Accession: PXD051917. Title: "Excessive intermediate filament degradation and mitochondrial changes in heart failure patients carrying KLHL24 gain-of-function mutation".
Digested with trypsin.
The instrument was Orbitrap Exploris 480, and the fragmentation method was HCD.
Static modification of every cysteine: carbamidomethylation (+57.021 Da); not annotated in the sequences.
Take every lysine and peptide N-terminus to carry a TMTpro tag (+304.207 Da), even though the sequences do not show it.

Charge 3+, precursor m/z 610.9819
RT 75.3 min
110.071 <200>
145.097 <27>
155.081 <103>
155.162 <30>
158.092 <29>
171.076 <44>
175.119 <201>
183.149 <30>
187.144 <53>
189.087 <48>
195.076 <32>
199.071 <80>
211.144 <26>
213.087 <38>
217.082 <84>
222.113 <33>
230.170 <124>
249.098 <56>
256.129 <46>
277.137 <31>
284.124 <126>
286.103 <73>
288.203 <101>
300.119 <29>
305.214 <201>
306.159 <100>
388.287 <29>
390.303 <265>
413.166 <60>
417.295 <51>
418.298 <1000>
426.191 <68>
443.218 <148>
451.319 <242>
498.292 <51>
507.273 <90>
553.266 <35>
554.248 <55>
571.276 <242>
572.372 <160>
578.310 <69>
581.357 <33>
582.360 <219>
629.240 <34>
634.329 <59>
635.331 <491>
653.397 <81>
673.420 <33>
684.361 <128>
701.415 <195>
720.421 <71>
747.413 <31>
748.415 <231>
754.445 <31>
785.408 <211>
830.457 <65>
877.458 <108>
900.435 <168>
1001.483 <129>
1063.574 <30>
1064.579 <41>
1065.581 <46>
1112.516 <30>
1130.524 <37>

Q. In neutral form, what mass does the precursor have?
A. First m/z − 1.00728, then × 3: 1829.924 Da.

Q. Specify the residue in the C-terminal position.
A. R (arginine).

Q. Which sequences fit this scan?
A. IPGEETDTIQHMR (99%)

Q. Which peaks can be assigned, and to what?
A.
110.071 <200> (imm(H))
145.097 <27> (?)
155.081 <103> (PG internal)
155.162 <30> (?)
158.092 <29> (y1-NH3)
171.076 <44> (?)
175.119 <201> (y1)
183.149 <30> (?)
187.144 <53> (?)
189.087 <48> (TD-CO internal)
195.076 <32> (?)
199.071 <80> (TD-H2O internal)
211.144 <26> (?)
213.087 <38> (?)
217.082 <84> (TD internal)
222.113 <33> (y3(2+))
230.170 <124> (?)
249.098 <56> (?)
256.129 <46> (?)
277.137 <31> (?)
284.124 <126> (PGE internal)
286.103 <73> (?)
288.203 <101> (?)
300.119 <29> (?)
305.214 <201> (tag ion)
306.159 <100> (y2)
388.287 <29> (?)
390.303 <265> (a1)
413.166 <60> (PGEE internal)
417.295 <51> (?)
418.298 <1000> (b1)
426.191 <68> (y3-NH3)
443.218 <148> (y3)
451.319 <242> (?)
498.292 <51> (?)
507.273 <90> (?)
553.266 <35> (y4-H2O)
554.248 <55> (y4-NH3)
571.276 <242> (y4)
572.372 <160> (b3)
578.310 <69> (?)
581.357 <33> (?)
582.360 <219> (?)
629.240 <34> (PGEETD internal)
634.329 <59> (?)
635.331 <491> (?)
653.397 <81> (?)
673.420 <33> (a4)
684.361 <128> (y5)
701.415 <195> (b4)
720.421 <71> (?)
747.413 <31> (?)
748.415 <231> (?)
754.445 <31> (?)
785.408 <211> (y6)
830.457 <65> (b5)
877.458 <108> (?)
900.435 <168> (y7)
1001.483 <129> (y8)
1063.574 <30> (?)
1064.579 <41> (?)
1065.581 <46> (?)
1112.516 <30> (y9-H2O)
1130.524 <37> (y9)